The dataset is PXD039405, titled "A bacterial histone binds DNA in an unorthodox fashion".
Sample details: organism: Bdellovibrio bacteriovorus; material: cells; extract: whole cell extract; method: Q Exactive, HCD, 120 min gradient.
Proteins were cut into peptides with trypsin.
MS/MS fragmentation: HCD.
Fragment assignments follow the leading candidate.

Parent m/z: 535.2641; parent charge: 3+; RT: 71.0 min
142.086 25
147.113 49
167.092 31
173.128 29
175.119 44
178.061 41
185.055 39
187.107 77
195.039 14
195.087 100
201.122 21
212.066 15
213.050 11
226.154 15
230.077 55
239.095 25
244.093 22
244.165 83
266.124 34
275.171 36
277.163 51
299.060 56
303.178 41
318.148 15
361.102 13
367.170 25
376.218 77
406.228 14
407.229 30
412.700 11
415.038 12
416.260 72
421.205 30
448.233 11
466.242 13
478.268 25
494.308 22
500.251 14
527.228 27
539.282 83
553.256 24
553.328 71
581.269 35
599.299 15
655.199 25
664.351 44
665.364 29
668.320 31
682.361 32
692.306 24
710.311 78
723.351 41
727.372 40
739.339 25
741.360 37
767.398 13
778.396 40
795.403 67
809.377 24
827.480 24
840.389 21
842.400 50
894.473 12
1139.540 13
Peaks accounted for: 147.11 y1; 167.09 a2; 195.09 b2; 226.15 y2-H2O; 244.17 y2; 266.12 b3; 367.17 b4; 407.23 y3; 421.21 internal-K[Carboxymethyl]AY; 448.23 b5-H2O; 466.24 b5; 478.27 y4; 581.27 b6; 692.31 b7-H2O; 710.31 b7; 795.40 y6; 809.38 b8; 894.47 y7
Proposed peptides:
  GHATVDEVMK[Carboxymethyl]AYPK: moderate